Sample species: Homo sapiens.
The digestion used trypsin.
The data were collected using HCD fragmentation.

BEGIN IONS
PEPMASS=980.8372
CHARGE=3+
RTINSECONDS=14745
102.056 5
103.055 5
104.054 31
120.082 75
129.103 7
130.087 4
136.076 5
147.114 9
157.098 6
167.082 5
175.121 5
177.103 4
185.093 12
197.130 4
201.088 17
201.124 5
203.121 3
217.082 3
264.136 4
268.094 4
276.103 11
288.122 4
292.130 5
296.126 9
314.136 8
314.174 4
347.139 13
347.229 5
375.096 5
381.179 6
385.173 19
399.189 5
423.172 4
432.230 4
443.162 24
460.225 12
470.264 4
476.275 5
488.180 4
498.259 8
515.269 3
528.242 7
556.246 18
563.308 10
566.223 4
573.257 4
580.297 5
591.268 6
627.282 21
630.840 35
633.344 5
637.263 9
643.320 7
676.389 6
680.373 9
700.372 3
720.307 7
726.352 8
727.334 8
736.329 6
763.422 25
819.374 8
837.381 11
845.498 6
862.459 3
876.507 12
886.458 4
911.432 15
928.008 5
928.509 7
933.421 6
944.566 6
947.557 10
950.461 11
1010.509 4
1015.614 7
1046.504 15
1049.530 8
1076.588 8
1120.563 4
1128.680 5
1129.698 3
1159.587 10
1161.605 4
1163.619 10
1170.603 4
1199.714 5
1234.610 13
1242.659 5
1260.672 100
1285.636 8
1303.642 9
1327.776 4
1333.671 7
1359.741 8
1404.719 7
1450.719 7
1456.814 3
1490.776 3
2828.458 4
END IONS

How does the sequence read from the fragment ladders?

The precursor, m/z 980.8372 with charge state 3+, has neutral mass 2939.490 Da.

y fragments, read from the C-terminus, starting with one water and one proton (19.018):
y1 147.114: +128.096 = K
y3 347.229: +200.115 = possibly L/I + S, or T + V
y4 476.275: +129.046 = E
y5 563.308: +87.033 = S
y6 676.389: +113.081 = L/I
y7 763.422: +87.033 = S
y8 876.507: +113.085 = L/I
y10 1076.588: +200.081 = possibly A + E
y11 1163.619: +87.031 = S
y12 1260.672: +97.053 = P
y13 1359.741: +99.069 = V
y14 1490.776: +131.035 = M
Remaining mass between the last y ion and MH+: 1449.72 = a stretch of undetermined residues

b ladder, starting at 1.007 for a proton, read from the N-terminus:
b? 276.103: +275.096 = possibly M(+15.99) + Q
b? 347.139: +71.036 = A
b? 460.225: +113.086 = L/I
b? 591.268: +131.043 = M
b? 720.307: +129.039 = E
b? 819.374: +99.067 = V
b? 933.421: +114.047 = N
b? 1046.504: +113.083 = L/I
b? 1159.587: +113.083 = L/I
b? 1303.642: +144.055 = possibly G + S
b? 1450.719: +147.077 = F

Result: [gap 275.096]ALMEVNLL[gap 144.055]FMVPS[gap 200.081]LSLSE[gap 200.115]K, incomplete where a mass is shown. Leu and Ile weigh the same, so both are written L.

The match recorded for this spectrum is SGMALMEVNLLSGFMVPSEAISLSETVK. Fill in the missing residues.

SGM weighs 275.094, for the gap of 275.096.
SG weighs 144.053, for the gap of 144.055.
EA weighs 200.080, for the gap of 200.081.
TV weighs 200.116, for the gap of 200.115.
The whole peptide comes to 2939.469 Da, against 2939.490 measured.

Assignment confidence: near certain, 99%
Fragment matches: [(1260.672, "y12"), (120.082, "immonium F"), (630.840, "y12^2"), (104.054, "immonium M"), (763.422, "y7"), (385.173, "PSEA internal"), (201.088, "EA internal"), (1046.504, "b10"), (347.139, "b4"), (185.093, "PS internal"), (876.507, "y8"), (460.225, "b5"), (276.103, "b3"), (1163.619, "y11"), (563.308, "y5"), (1159.587, "b11"), (147.114, "y1"), (1303.642, "b13"), (296.126, "PSE-H2O internal"), (680.373, "y13^2"), (498.259, "PSEAI internal"), (314.136, "PSE internal"), (1359.741, "y13"), (1076.588, "y10"), (1285.636, "b13-H2O"), (819.374, "b8"), (720.307, "b7"), (1450.719, "b14"), (129.103, "y1-H2O"), (591.268, "b6"), (157.098, "PS-CO internal"), (933.421, "b9"), (676.389, "y6"), (1242.659, "y12-H2O"), (292.130, "SGF internal"), (476.275, "y4"), (201.124, "LS internal"), (347.229, "y3"), (167.082, "PS-H2O internal"), (102.056, "immonium E"), (130.087, "y1-NH3"), (573.257, "b6-H2O"), (314.174, "EAI internal"), (423.172, "SGFM internal"), (432.230, "a5"), (197.130, "VP internal"), (288.122, "SEA internal"), (217.082, "SE internal"), (1490.776, "y14")]